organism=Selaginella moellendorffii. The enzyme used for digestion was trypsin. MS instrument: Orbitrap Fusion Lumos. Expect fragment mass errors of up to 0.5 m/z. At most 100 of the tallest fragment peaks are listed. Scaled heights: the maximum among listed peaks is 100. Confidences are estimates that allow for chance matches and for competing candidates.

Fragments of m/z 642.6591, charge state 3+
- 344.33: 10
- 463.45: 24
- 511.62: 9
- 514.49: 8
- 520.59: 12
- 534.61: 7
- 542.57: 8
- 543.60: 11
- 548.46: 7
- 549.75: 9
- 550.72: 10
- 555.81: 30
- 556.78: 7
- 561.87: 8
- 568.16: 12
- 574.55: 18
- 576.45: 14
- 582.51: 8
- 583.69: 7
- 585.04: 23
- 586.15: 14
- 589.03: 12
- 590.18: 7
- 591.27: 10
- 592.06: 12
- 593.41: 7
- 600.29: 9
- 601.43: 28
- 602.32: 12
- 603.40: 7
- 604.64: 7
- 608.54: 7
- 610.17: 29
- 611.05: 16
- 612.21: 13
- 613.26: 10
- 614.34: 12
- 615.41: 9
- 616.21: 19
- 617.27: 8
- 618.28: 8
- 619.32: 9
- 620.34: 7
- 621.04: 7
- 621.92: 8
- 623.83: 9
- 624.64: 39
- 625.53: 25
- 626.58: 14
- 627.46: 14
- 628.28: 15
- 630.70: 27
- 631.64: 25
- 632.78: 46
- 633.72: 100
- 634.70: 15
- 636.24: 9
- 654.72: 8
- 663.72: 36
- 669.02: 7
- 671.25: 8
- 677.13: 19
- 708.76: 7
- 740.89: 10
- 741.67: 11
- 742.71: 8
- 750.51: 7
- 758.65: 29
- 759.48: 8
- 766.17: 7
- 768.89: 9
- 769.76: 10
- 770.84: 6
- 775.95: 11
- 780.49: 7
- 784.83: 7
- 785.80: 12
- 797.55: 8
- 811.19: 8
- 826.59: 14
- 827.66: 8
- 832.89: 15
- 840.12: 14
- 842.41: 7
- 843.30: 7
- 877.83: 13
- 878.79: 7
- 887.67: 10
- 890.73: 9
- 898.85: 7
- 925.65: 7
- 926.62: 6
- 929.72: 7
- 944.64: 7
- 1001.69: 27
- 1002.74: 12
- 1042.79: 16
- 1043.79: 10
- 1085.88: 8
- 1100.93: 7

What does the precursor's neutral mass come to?
Mass (neutral) 1924.955 Da, computed as (m/z − 1.00728) × 3.

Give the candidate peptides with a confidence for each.
#1 ATNKGEPQVNELAYYTK [99%]

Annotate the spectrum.
b9 2+: 463.45
b10 2+: 520.59
y4: 574.55
b11 2+: 585.04
b6: 601.43
b6 isotope: 602.32
y5-H2O: 627.46
b12-H2O 2+: 632.78
y11 2+: 663.72
b13 2+: 677.13
y6 or b14 2+: 758.65
b8: 826.59
b8 isotope: 827.66
b15 2+: 840.12
y15 2+: 877.83
y7: 887.67
b16 2+: 890.73
b9: 925.65
y8: 1001.69
y8 isotope: 1002.74
y9: 1100.93

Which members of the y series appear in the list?
y4, y7, y8, y9, y11 and y15.

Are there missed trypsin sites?
1 in total, after K4.